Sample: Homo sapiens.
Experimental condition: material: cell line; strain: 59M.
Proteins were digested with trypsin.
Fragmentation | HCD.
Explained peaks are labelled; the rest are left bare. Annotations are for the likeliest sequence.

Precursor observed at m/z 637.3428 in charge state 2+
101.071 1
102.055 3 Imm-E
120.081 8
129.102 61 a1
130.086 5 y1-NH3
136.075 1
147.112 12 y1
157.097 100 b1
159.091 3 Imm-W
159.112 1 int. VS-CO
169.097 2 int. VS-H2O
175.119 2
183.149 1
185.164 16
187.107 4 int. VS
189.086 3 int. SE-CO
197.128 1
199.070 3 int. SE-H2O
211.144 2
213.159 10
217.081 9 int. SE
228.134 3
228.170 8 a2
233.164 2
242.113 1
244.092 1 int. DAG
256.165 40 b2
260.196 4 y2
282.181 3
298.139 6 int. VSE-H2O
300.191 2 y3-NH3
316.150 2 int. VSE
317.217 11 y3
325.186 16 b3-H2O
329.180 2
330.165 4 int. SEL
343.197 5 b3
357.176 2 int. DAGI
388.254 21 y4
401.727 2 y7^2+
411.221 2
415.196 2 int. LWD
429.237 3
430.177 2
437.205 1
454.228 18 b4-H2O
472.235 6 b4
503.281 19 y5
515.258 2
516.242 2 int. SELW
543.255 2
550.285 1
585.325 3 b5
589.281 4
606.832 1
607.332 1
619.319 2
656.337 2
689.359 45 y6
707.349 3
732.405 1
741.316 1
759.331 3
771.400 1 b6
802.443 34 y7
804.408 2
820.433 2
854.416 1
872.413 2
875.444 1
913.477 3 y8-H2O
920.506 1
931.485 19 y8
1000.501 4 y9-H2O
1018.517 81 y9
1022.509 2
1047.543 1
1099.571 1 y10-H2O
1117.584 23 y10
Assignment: [+43.0058]-LVSELWDAGIK
Confidence in the match: 0.99
PTMs: carbamylation on the N-terminus; Elemental formula: C58H92N14O18; Error: -0.3 ppm; Matched intensity: 86%; Cleavages seen: 10 of 10; Protein: Histidine--tRNA ligase, cytoplasmic (HARS1, P12081); Position in protein: 427-437; Stretches of unproven order: none